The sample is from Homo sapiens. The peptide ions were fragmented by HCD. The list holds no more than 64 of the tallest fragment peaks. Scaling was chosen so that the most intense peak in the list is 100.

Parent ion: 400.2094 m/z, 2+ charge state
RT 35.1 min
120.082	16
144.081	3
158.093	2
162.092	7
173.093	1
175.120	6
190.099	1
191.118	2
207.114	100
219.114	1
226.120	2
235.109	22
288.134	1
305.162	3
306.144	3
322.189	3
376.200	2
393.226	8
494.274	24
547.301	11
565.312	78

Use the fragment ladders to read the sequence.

From precursor m/z 400.2094 and charge 2+, the neutral mass comes to 798.404 Da.

y series from the C-terminal end, starting value H2O + H+ (19.018):
y1 175.120: +156.102 = R
y2 322.189: +147.069 = F
y3 393.226: +71.037 = A
y4 494.274: +101.048 = T
y5 565.312: +71.038 = A
The gap from the last y ion to the whole peptide (MH+) is 234.10, which corresponds to a gap (could be A + Y, or F + S, or H + P, in either order)

b series, read from the N-terminus, starting from a proton (1.007):
b2 235.109: +234.102 = a gap (could be A + Y, or F + S, or H + P, in either order)
b3 306.144: +71.035 = A

So far the sequence reads [gap 234.102]ATAFR, with masses in place of the unread parts.

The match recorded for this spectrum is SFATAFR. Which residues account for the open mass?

- SF: calculated 234.100, observed 234.102
Total: 798.402 Da calculated, 798.404 Da from the precursor.

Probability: 99%
Annotated peaks:
m/z 207.114: a2
m/z 565.312: y5
m/z 494.274: y4
m/z 235.109: b2
m/z 120.082: imm(F)
m/z 547.301: y5-H2O
m/z 393.226: y3
m/z 175.120: y1
m/z 305.162: y2-NH3
m/z 322.189: y2
m/z 306.144: b3
m/z 376.200: y3-NH3
m/z 191.118: internal FA-CO
m/z 158.093: y1-NH3
m/z 219.114: internal FA
m/z 173.093: internal AT
m/z 288.134: b3-H2O